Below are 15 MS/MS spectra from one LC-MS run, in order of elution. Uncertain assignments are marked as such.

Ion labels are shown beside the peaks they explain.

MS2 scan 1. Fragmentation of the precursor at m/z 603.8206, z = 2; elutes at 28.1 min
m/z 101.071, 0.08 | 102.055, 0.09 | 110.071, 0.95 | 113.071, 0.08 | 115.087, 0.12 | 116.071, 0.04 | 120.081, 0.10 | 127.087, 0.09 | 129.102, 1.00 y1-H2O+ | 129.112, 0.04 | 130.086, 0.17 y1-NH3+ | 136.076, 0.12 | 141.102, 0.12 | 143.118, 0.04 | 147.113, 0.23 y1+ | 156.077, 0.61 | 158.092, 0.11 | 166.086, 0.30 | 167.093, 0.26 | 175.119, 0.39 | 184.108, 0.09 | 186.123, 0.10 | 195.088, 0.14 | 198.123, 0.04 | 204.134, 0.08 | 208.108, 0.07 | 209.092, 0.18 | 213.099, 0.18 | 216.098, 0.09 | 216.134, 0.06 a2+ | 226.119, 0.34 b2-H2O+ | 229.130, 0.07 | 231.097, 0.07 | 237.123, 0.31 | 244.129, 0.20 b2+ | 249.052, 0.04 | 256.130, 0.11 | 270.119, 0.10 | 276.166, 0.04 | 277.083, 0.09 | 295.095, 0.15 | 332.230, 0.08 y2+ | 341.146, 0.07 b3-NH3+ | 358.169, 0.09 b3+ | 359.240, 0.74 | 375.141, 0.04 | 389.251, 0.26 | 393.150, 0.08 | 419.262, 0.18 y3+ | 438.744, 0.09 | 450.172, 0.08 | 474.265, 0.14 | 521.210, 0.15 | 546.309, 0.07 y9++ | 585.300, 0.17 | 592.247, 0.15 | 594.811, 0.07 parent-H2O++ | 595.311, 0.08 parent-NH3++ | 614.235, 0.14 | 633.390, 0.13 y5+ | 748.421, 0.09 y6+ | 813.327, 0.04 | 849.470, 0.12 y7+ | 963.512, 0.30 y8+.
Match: DKNTDTLSK(cam)K
How sure: likely
Other contenders: none in contention
Observed mass: 1205.627 Da

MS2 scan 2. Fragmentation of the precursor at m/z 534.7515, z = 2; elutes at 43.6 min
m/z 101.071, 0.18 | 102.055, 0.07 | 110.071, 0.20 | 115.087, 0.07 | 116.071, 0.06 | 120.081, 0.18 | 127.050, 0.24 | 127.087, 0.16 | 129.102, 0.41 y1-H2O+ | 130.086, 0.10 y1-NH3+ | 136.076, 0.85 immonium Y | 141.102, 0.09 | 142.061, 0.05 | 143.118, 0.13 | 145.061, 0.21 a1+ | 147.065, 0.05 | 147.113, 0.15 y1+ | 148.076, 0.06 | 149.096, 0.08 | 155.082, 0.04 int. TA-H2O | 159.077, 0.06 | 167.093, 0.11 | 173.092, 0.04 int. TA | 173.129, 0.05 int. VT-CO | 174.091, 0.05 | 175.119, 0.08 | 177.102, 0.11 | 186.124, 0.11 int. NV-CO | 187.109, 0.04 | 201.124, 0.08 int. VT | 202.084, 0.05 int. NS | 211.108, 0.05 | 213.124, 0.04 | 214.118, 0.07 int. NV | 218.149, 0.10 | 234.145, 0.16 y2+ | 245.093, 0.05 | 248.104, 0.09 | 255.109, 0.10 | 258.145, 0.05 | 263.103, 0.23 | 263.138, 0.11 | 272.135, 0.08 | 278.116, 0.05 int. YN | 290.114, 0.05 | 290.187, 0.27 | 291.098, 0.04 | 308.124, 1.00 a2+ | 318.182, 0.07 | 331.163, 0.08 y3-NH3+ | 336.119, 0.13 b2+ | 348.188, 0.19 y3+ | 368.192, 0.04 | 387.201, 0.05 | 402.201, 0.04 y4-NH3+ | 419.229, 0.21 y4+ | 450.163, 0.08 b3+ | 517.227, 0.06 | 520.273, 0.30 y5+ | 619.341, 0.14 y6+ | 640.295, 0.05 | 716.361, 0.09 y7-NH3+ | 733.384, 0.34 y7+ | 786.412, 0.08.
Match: (cam)-DYNVTANSK
How sure: likely
Other contenders: none in contention
Observed mass: 1067.488 Da

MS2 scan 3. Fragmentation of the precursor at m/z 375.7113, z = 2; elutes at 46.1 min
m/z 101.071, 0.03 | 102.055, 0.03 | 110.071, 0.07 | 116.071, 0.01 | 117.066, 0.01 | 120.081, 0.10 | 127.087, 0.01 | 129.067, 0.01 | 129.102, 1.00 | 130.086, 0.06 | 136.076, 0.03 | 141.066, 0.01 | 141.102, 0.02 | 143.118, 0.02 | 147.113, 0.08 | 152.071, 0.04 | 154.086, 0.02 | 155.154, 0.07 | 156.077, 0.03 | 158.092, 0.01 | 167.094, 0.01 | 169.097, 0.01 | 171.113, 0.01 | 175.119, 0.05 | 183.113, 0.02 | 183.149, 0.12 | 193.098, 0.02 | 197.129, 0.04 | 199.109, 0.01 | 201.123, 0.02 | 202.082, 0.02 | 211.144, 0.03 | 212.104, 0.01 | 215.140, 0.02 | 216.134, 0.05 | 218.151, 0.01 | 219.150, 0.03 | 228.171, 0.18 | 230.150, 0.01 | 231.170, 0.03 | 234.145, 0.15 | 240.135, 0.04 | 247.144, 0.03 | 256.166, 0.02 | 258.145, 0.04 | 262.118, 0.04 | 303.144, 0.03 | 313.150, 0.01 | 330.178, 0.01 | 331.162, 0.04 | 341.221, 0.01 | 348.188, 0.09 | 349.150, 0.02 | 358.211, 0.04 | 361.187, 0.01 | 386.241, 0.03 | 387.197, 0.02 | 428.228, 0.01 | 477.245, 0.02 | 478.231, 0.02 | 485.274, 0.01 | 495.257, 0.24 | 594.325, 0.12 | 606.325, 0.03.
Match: not identified
Observed mass: 749.408 Da

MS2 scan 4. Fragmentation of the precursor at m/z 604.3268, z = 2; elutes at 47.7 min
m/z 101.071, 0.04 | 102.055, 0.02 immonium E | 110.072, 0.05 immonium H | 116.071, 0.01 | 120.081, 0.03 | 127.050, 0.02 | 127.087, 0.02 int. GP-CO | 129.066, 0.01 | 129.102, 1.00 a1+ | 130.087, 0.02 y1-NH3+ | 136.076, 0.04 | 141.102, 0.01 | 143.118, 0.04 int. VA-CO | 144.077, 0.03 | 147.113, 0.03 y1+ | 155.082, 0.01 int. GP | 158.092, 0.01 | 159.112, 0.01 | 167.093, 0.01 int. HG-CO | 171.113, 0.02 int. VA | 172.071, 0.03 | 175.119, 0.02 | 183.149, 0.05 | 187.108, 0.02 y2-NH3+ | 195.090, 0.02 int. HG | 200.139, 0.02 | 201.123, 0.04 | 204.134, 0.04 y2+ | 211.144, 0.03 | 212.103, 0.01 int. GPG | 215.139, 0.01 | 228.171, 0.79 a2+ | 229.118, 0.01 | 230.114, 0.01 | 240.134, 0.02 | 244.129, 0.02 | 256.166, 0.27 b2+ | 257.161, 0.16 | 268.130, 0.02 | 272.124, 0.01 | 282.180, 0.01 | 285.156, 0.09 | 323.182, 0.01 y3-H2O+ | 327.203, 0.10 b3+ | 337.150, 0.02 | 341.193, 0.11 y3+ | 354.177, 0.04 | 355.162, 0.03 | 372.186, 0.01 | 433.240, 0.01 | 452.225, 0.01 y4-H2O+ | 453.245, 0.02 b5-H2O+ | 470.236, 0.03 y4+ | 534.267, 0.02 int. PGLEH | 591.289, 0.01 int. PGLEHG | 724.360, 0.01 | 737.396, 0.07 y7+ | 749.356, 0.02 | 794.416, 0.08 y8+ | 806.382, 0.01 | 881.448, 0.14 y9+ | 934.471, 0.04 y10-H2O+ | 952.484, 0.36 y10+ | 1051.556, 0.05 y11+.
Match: (cam)-VVASGPGLEHGK
How sure: very likely
Other contenders: none in contention
Theoretical neutral mass: 1206.6357 Da | Observed mass: 1206.639 Da

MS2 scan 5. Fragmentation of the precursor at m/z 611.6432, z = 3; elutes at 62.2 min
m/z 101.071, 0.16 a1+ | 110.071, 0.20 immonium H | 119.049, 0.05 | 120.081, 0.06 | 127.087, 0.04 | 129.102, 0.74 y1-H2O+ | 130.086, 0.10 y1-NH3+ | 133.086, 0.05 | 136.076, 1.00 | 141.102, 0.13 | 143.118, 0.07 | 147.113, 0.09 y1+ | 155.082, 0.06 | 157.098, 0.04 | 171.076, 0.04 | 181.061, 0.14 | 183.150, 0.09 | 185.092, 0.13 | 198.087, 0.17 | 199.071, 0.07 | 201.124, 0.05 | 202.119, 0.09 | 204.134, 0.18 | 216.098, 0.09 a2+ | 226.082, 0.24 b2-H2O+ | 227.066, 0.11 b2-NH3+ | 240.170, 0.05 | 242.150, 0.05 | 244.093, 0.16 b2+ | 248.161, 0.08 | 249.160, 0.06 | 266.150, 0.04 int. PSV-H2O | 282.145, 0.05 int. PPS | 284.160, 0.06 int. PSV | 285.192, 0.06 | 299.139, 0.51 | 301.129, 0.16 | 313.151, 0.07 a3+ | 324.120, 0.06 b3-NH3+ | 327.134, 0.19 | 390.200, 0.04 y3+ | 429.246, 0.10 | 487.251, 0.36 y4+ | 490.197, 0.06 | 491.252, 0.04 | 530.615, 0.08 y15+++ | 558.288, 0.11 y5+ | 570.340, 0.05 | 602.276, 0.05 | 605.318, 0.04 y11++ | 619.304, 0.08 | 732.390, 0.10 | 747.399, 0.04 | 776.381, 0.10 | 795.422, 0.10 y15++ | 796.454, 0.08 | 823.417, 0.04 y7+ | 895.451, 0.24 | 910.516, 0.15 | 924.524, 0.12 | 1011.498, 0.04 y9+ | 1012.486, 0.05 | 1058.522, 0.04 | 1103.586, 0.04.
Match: QDPPSVVVTSHQAPGE(cam)K
How sure: likely
Other contenders: none in contention
Observed mass: 1831.908 Da

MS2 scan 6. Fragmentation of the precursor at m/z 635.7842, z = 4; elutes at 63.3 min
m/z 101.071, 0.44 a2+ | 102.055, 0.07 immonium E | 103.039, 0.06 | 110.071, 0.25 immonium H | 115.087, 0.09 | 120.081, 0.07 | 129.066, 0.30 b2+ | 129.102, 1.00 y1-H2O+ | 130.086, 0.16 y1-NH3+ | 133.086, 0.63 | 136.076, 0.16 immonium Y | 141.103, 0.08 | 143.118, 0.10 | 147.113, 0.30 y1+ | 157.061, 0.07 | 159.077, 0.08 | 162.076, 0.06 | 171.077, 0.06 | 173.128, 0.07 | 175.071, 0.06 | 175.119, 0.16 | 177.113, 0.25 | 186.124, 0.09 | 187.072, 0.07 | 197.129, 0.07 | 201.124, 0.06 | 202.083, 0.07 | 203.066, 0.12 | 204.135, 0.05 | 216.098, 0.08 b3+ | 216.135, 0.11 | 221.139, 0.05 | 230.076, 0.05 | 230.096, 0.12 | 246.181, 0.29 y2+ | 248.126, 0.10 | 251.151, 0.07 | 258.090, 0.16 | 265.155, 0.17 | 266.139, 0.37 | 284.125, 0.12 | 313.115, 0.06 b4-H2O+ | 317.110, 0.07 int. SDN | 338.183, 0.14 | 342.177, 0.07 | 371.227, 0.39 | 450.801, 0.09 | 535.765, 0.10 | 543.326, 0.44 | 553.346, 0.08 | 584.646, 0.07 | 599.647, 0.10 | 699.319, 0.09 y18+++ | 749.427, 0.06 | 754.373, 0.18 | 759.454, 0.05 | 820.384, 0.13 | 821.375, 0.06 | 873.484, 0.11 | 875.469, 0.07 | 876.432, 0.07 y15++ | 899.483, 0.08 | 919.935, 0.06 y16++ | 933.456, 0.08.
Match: GASDNPC(cam)SEVYHGPH(cam)ANSEVEVK
How sure: long shot
Other contenders: GASDNPC(cam)SEVYH(cam)GPHANSEVEVK - long shot
The site of the modification is ambiguous.
Observed mass: 2539.108 Da

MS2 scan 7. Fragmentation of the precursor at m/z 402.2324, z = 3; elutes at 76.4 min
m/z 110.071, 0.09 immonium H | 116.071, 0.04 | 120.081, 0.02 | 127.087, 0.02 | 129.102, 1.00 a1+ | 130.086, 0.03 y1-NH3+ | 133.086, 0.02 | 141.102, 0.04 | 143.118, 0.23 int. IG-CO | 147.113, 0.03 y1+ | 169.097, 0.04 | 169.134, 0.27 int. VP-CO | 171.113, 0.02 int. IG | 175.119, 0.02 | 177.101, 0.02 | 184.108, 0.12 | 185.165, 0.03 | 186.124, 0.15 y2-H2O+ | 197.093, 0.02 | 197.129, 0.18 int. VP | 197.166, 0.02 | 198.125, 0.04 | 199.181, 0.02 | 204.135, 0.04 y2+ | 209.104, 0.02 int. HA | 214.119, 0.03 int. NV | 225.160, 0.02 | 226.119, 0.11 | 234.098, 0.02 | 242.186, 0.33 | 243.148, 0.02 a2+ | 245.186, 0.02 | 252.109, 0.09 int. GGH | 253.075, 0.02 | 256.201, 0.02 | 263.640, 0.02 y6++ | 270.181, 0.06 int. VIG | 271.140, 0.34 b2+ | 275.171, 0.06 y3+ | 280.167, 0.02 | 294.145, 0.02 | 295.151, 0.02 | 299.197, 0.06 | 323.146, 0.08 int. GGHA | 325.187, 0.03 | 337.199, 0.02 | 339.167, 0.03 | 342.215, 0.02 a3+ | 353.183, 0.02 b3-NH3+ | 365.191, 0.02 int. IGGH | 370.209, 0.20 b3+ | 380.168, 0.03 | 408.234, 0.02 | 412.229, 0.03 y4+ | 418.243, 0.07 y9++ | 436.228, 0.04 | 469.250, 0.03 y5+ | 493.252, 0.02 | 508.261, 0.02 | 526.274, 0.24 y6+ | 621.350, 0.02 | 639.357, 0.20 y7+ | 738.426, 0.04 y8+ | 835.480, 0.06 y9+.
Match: (cam)-VNVPVIGGHAGK
How sure: likely
Other contenders: none in contention
Observed mass: 1203.675 Da

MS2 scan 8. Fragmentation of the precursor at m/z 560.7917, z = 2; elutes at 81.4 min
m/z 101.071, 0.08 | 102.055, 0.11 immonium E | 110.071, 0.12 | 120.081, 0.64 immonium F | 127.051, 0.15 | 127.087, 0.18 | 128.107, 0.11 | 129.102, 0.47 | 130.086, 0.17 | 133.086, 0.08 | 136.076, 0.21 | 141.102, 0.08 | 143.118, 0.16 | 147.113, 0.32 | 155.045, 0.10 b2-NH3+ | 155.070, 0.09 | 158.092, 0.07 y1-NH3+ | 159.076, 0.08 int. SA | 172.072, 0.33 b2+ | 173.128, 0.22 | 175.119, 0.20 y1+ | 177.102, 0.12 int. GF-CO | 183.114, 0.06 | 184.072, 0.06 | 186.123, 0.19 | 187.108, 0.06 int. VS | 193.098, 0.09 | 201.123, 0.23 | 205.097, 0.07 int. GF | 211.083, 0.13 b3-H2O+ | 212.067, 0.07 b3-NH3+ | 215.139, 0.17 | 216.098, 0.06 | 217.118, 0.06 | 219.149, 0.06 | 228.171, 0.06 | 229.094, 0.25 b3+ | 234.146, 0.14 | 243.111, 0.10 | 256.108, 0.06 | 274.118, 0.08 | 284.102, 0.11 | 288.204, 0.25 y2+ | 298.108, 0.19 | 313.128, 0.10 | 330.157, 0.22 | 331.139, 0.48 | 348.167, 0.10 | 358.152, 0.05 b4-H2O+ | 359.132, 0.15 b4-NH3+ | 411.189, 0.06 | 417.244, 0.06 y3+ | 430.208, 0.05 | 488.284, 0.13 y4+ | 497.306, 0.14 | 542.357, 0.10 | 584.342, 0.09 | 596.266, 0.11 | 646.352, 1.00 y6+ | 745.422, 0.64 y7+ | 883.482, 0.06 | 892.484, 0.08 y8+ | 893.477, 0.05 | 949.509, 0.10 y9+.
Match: GNGFVSAAELR
How sure: near certain
Other contenders: none in contention
Theoretical neutral mass: 1119.5673 Da | Observed mass: 1119.569 Da

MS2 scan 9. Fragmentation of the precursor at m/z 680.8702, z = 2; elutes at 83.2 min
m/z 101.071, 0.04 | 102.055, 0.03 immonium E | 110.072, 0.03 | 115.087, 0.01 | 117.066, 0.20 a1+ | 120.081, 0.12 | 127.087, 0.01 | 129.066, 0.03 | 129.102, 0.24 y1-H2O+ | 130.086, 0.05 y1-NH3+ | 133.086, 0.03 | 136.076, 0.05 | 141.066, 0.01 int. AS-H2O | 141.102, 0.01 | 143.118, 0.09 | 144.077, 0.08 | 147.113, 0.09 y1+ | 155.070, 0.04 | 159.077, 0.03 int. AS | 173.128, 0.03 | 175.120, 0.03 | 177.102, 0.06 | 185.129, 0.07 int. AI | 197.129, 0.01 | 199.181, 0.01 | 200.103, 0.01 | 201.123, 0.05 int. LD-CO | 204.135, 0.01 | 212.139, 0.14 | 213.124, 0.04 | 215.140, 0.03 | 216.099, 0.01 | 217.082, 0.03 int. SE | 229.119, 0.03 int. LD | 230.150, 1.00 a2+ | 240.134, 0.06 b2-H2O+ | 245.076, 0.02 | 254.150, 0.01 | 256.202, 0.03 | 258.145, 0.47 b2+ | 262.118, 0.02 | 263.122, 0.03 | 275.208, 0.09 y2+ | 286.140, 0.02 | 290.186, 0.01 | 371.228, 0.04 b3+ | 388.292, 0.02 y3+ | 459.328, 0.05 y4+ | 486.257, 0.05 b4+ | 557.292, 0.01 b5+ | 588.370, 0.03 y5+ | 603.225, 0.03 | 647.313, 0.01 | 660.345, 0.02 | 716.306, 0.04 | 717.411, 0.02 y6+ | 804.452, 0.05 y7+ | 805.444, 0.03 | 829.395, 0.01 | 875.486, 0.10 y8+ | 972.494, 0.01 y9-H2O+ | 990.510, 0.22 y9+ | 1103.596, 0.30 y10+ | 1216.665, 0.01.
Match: (cam)-SLLDASEEAIKK
How sure: likely
Other contenders: none in contention
Observed mass: 1359.726 Da

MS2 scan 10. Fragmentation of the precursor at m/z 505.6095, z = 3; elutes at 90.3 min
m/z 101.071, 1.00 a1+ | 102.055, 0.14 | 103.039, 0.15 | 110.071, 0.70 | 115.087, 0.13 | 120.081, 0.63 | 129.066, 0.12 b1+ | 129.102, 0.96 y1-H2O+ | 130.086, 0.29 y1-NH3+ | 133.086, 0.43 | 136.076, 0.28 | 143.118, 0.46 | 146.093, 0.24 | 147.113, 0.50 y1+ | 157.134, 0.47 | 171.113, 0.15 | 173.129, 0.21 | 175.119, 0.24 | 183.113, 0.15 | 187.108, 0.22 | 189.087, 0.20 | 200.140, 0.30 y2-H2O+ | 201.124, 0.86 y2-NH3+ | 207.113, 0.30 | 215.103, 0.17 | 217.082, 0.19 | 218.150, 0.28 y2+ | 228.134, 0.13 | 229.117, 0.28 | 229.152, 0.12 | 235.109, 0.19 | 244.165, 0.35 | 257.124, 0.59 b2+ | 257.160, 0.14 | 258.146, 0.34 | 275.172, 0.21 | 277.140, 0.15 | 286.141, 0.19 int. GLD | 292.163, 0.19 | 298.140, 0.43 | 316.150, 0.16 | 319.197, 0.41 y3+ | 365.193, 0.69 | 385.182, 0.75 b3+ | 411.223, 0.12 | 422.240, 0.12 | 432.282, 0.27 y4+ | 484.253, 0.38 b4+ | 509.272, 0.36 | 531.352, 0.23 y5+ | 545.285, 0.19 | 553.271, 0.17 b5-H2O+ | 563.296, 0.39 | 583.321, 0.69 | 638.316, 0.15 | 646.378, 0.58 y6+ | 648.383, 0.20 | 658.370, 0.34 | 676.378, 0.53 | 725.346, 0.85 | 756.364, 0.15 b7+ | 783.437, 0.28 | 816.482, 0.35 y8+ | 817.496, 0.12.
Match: (cam)-AQQVSQGLDVLTAK
How sure: very likely
Other contenders: none in contention
Theoretical neutral mass: 1513.8100 Da | Observed mass: 1513.807 Da

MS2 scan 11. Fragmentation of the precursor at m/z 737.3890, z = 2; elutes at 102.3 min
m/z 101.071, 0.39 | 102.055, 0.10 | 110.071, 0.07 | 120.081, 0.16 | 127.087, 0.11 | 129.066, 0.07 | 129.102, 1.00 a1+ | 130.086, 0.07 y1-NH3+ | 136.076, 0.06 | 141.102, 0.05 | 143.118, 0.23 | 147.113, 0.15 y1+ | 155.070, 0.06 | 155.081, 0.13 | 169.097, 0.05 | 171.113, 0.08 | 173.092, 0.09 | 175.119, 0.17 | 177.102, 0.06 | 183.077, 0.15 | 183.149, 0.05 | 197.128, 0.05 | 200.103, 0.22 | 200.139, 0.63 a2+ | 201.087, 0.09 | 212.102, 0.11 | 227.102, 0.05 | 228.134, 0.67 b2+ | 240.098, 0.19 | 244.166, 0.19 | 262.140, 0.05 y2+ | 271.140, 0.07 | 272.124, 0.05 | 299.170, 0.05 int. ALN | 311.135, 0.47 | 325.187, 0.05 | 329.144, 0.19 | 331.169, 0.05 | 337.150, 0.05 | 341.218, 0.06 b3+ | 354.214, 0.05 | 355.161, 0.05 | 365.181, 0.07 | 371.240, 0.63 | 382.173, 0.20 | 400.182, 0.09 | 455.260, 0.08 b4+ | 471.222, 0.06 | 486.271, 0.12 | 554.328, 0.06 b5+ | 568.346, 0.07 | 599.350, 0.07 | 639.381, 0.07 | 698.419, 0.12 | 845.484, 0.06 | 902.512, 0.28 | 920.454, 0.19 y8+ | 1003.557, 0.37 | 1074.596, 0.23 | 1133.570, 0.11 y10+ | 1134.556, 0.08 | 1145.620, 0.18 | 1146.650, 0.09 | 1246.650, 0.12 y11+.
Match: (cam)-VALNVSC(cam)ANLLDK
How sure: toss-up
Other contenders: none in contention
Observed mass: 1472.763 Da

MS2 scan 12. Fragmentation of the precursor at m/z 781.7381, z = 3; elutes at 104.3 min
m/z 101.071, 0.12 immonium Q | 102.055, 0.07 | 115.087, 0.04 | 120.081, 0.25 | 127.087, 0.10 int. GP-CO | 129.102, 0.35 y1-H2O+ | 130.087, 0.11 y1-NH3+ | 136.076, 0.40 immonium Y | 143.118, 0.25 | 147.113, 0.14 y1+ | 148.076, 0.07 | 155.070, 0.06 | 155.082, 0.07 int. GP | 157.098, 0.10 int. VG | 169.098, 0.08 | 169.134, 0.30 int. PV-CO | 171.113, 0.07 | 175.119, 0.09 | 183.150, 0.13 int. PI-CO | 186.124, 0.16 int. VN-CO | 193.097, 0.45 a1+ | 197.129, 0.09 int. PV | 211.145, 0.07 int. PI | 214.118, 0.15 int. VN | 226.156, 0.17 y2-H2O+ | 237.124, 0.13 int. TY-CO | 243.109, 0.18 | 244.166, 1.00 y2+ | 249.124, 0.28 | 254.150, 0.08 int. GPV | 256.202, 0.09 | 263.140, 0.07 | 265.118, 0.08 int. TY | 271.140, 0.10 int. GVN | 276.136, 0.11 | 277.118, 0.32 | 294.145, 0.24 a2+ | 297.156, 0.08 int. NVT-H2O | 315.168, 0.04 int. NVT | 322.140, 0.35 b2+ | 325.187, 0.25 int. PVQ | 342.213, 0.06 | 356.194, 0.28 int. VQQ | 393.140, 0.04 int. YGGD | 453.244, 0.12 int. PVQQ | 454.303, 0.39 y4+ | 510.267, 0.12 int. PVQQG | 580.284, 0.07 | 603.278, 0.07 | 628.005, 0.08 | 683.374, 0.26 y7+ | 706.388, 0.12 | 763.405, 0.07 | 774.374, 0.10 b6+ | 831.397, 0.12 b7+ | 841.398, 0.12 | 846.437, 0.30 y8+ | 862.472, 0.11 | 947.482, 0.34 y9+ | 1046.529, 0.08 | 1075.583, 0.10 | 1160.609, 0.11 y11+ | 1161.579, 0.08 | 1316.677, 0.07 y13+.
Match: (cam)-YTPVQQGPVGVNVTYGGDPIPK
How sure: likely
Other contenders: none in contention
Observed mass: 2342.192 Da

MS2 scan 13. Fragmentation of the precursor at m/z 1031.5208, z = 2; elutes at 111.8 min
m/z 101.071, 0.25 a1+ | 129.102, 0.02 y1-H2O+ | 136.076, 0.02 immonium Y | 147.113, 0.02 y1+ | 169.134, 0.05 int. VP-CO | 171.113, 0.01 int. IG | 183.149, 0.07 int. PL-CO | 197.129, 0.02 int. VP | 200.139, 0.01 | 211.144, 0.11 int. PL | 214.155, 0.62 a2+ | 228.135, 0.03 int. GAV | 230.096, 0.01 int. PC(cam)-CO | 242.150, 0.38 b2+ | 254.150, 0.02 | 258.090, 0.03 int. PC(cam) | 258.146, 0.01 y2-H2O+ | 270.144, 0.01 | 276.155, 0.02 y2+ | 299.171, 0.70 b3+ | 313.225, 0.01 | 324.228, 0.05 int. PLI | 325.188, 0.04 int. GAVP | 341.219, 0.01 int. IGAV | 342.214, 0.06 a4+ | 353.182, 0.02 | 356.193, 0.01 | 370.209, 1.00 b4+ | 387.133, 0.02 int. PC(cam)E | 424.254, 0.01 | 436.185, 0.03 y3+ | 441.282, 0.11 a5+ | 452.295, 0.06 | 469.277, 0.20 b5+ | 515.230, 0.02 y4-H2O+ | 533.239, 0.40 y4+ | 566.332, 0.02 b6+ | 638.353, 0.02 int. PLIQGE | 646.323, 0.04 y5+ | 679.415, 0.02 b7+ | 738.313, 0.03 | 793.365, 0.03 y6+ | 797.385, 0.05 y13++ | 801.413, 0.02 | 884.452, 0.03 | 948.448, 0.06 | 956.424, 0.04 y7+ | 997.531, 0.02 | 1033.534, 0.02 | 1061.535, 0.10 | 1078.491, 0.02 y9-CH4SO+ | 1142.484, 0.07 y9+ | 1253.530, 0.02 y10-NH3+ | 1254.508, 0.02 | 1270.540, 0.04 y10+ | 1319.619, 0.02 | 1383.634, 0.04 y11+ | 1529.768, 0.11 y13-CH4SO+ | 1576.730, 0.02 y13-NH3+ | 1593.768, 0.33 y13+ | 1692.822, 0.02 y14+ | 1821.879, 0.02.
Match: (cam)-AIGAVPLIQGEYM(ox)IPC(cam)EK
How sure: likely
Other contenders: none in contention
Observed mass: 2061.027 Da

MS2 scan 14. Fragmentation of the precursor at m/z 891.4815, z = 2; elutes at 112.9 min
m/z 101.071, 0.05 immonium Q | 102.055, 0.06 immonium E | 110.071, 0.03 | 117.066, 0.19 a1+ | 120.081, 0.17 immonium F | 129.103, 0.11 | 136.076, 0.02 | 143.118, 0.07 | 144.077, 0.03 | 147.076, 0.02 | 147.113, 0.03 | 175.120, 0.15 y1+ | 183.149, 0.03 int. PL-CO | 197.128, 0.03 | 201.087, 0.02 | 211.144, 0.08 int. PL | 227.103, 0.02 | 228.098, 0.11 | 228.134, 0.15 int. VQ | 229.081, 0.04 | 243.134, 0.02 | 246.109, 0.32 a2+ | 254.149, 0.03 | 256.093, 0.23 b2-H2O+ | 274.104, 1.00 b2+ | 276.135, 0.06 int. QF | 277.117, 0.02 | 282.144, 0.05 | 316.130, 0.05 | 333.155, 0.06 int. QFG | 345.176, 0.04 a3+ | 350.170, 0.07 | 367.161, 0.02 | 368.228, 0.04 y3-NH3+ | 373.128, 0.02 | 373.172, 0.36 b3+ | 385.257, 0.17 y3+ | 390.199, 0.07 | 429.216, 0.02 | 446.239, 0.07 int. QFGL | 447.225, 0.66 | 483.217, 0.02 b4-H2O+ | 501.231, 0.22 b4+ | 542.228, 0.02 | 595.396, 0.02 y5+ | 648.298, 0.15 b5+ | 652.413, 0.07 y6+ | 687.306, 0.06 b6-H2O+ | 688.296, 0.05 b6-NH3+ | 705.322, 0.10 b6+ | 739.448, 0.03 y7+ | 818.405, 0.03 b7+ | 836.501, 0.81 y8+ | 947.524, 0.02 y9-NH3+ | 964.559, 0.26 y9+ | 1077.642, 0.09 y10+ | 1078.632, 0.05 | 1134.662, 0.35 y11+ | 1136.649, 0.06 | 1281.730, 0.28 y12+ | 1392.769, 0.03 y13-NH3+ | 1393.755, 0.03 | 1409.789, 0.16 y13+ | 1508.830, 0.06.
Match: (cam)-SEVQFGLQPSGPLPLR
How sure: likely
Other contenders: none in contention
Observed mass: 1780.948 Da

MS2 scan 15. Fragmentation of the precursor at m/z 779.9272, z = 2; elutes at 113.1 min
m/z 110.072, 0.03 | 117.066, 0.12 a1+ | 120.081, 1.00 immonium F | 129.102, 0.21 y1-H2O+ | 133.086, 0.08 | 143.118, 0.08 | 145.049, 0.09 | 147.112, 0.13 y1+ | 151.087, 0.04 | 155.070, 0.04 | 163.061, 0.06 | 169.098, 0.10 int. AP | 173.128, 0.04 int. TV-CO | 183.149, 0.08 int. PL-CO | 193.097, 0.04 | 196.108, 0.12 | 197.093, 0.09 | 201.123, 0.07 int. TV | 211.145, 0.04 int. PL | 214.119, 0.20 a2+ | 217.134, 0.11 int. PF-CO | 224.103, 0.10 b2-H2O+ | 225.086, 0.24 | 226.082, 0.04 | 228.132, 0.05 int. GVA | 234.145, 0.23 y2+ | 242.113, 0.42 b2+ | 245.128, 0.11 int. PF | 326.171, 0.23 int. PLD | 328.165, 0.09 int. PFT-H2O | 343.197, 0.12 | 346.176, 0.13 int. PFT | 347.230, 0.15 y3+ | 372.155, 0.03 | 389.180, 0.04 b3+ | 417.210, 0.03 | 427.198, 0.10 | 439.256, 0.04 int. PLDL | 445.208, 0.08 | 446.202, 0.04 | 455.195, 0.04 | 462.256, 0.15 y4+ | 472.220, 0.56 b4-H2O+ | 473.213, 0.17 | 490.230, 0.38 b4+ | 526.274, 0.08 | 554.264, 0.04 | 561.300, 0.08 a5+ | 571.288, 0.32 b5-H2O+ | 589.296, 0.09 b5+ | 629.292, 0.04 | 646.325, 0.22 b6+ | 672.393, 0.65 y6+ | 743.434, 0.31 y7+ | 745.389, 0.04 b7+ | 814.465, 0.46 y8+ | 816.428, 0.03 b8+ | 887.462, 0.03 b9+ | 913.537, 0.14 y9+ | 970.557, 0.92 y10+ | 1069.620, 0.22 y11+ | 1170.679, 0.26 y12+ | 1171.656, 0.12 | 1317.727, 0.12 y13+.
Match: (cam)-SPFTVGVAAPLDLSK
How sure: likely
Other contenders: none in contention
Observed mass: 1557.840 Da

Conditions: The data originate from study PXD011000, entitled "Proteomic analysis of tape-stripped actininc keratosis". Sample species: Homo sapiens. Experimental condition: material: skin stratum corneum (tape strip); clinical group: actinic keratosis lesion. Digestion of the proteins employed trypsin. MS/MS on Q Exactive, fragmentation by HCD.